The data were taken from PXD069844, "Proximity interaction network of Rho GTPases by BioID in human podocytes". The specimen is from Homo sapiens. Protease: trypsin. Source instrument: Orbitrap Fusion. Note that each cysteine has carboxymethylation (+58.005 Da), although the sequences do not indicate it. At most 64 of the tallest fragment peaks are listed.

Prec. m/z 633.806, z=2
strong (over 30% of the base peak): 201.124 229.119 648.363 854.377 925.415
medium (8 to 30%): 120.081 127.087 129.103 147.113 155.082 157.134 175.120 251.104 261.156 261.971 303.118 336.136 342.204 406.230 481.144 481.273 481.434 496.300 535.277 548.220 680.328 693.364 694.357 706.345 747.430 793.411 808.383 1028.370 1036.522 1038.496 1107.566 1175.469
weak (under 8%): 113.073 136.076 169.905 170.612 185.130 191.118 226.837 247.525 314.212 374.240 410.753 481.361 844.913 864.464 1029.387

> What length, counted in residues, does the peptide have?
Peptide length = 11 residues.

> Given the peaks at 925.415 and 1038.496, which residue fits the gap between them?
A residue mass of 113.084, that of leucine or isoleucine (L/I), matches the observed gap of 113.081.

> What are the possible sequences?
DIIACGFDINK
Confidence: secure, 99%

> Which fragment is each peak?
147.113 = y1+ +K, 261.156 = y2+ +N, 374.240 = y3+ +I, 693.364 = y6+ +GFD, 854.377 = y7+ +C, 925.415 = y8+ +A, 1038.496 = y9+ +I, 229.119 = b2+ +DI, 342.204 = b3+ +I, 129.103 = y1-H2O+, 201.124 = a2+, 314.212 = a3+, 157.134 = int(IA-CO), 185.130 = int(IA), 481.144 = int(CGFD), 120.081 = immonium F

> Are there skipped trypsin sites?
No missed sites.

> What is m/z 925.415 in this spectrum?
m/z 925.415 is assigned as y8+, that is, the last 8 residues (ACGFDINK), charge 1+.

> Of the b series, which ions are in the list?
b2 and b3.

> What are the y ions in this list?
y1, y2, y3, y6, y7, y8 and y9.